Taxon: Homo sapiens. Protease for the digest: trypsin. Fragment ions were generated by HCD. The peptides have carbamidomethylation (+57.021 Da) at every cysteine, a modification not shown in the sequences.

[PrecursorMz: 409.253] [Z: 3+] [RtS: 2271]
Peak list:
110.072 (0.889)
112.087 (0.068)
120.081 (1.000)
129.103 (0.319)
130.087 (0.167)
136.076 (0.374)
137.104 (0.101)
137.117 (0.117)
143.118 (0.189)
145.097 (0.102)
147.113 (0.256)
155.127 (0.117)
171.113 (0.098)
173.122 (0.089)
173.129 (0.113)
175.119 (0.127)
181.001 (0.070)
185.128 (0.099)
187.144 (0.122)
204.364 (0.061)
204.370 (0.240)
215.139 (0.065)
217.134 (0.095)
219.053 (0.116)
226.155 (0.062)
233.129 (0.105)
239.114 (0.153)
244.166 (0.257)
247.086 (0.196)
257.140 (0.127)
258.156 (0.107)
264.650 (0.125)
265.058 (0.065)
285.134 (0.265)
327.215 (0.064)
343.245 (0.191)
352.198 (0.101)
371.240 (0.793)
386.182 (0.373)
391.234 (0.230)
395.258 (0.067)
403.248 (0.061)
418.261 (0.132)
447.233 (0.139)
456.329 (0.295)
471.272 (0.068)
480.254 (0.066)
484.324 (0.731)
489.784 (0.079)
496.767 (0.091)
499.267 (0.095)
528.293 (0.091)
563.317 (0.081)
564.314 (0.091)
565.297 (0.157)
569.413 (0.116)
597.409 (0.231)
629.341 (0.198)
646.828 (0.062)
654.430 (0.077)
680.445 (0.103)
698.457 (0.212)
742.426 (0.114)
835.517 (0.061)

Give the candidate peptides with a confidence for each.
RTLILTHFPK (confident, 99%)

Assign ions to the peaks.
  120.081 imm F
  110.072 imm H
  371.240 b3
  484.324 b4
  386.182 int(THF)
  129.103 y1-H2O
  456.329 a4
  285.134 int(HF)
  244.166 y2
  147.113 y1
  597.409 b5
  391.234 y3
  698.457 b6
  629.341 y5
  343.245 a3
  130.087 y1-NH3
  239.114 int(TH)
  418.261 b7 2+
  257.140 int(HF-CO)
  264.650 y4 2+
  187.144 int(TL-CO)
  569.413 a5
  742.426 y6
  258.156 b2
  680.445 b6-H2O
  352.198 int(LTH)
  499.267 int(LTHF)
  528.293 y4
  112.087 imm R-NH3
  215.139 int(TL)
  226.155 y2-H2O
  403.248 p-H2O 3+
  835.517 b7